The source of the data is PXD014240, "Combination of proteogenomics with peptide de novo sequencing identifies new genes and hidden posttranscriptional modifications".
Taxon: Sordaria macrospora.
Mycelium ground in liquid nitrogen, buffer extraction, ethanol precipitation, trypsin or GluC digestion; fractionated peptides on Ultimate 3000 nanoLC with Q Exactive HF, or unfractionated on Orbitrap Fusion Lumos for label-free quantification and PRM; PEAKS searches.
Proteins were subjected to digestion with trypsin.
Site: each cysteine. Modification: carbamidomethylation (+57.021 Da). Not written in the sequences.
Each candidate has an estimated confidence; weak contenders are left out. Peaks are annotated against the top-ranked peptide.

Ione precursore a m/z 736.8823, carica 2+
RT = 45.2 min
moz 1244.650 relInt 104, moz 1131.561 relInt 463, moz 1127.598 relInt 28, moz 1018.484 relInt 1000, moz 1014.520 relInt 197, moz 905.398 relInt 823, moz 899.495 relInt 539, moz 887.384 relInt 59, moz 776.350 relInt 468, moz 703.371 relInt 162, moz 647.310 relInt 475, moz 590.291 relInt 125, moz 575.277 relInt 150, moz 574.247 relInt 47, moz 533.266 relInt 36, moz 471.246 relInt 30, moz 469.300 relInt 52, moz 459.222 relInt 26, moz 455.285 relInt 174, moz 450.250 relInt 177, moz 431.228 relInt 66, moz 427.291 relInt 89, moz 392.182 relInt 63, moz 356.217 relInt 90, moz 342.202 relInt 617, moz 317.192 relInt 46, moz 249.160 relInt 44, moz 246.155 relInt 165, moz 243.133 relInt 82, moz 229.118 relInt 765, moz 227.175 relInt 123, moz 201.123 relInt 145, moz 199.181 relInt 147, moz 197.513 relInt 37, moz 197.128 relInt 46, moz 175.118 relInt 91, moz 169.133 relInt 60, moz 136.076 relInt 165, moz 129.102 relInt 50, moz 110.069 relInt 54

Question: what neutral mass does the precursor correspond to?
Neutral mass = 2 × (m/z − 1.00728) = 1471.750 Da.

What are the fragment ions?
175.118 -> y(1) +R, 246.155 -> y(2) +A, 317.192 -> y(3) +A, 533.266 -> y(5) +SE, 590.291 -> y(6) +G, 647.310 -> y(7) +G, 776.350 -> y(8) +E, 905.398 -> y(9) +E, 1018.484 -> y(10) +L, 1131.561 -> y(11) +I, 1244.650 -> y(12) +I, 229.118 -> b(2) +VE, 342.202 -> b(3) +I, 455.285 -> b(4) +I, 887.384 -> y(9)-H2O, 201.123 -> a(2), 427.291 -> a(4), 199.181 -> int(II-CO), 227.175 -> int(II), 243.133 -> int(EI), 356.217 -> int(EII), 469.300 -> int(EIIL)

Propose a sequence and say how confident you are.
VEIILEEGGSEAAR (prob. 0.99)

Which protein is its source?
Maintenance of telomere capping protein 1 (SMACR_00555, A0A8S9A306), residues 570 to 583.

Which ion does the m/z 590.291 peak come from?
The peak at m/z 590.291 belongs to y(6), i.e. the last 6 residues (GSEAAR), charge 1+.

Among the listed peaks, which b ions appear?
b2, b3 and b4.